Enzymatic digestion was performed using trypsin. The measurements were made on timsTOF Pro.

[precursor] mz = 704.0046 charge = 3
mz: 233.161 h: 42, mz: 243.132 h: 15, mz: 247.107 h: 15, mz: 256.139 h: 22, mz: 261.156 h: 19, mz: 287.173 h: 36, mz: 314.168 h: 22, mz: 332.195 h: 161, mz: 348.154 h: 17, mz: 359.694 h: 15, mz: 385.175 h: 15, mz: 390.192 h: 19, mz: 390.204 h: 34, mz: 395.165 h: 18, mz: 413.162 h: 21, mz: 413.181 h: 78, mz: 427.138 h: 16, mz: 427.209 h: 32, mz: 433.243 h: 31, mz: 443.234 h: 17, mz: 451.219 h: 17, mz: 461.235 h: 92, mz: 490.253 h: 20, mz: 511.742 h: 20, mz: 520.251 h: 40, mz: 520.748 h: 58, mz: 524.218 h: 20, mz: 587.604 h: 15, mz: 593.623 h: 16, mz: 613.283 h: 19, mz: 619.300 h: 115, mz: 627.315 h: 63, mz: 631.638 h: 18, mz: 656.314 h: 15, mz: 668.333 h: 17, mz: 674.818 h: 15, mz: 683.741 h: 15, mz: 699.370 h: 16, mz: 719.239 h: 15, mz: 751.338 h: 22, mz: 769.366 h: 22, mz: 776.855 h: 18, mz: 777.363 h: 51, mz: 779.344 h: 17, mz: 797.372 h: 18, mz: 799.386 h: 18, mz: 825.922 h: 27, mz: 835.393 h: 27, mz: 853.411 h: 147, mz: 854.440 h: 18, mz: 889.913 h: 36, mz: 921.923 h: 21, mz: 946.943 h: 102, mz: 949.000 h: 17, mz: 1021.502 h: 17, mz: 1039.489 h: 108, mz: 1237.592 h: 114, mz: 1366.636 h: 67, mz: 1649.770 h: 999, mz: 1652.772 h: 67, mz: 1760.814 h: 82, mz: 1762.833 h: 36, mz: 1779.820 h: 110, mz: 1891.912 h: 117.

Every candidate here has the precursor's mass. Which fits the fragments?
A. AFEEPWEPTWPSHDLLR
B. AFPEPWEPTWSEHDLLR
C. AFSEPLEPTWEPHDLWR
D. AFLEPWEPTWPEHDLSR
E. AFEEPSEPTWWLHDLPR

Choice D (AFLEPWEPTWPEHDLSR). The matched b and y ions number 3 for A, 2 for B, 1 for C, 16 for D and 3 for E.

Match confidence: confident
Fragment annotation:
y(13): 1649.770
b(3): 332.195
y(7): 853.411
y(15): 1891.912
y(10)^2+: 619.300
y(10): 1237.592
y(8): 1039.489
b(4): 461.235
y(14)-H2O: 1760.814
internal-EPW: 413.181
y(11): 1366.636
y(5): 627.315
internal-FL-CO: 233.161
y(8)^2+: 520.251
y(14)^2+: 889.913
y(7)^2+: 427.209
a(4): 433.243
y(7)-H2O: 835.393
y(5)^2+: 314.168
y(8)-NH3^2+: 511.742
y(4): 490.253
internal-FL: 261.156
y(12)^2+: 776.855
b(4)-H2O: 443.234
y(8)-H2O: 1021.502
y(11)-H2O^2+: 674.818
internal-LE: 243.132